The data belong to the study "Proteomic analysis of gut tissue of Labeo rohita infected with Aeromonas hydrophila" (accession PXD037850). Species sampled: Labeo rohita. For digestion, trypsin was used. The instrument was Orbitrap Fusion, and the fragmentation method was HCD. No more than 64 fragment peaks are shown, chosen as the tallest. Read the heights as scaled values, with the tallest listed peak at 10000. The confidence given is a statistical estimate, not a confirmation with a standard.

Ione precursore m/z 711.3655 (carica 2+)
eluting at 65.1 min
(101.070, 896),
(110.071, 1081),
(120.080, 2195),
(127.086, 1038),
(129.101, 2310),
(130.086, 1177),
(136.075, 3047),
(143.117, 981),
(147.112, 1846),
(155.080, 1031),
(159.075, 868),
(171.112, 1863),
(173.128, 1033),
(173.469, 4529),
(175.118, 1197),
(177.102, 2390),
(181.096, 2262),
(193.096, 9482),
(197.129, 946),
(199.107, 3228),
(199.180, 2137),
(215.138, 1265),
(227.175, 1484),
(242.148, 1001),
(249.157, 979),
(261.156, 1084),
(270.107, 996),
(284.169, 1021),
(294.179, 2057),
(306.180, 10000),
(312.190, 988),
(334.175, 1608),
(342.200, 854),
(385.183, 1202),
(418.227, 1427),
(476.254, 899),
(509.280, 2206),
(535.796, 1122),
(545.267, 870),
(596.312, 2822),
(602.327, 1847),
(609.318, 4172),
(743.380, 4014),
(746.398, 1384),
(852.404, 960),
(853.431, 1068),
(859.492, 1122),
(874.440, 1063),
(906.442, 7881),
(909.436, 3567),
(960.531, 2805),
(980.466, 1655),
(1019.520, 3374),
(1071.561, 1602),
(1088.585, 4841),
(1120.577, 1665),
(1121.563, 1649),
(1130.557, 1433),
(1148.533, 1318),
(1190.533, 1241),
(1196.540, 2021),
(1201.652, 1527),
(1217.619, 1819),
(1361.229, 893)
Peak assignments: 147.112 = y1 +K | 284.169 = y2 +H | 509.280 = y5 +PAG | 596.312 = y6 +S | 743.380 = y7 +F | 906.442 = y8 +Y | 1019.520 = y9 +I | 1120.577 = y10 +T | 1217.619 = y11 +P | 609.318 = y11^2 | 129.101 = y1-H2O | 130.086 = y1-NH3 | 385.183 = b4-H2O | 177.102 = a2 | 294.179 = int(PTI-H2O) | 312.190 = int(PTI) | 110.071 = imm(H) | 120.080 = imm(F) | 136.075 = imm(Y)
Match: GFPTIYFSPAGHK
ID confidence: firm
Alternative assignments: none close
Molecular formula: C69H96N16O17; Monoisotopic mass: 1420.7139 Da; Share of listed intensity explained: 35%; Cleavages seen: 9 of 12; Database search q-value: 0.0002; Measured neutral mass: 1420.716 Da; Residues whose order the peaks leave open: G1-F2, P9-G11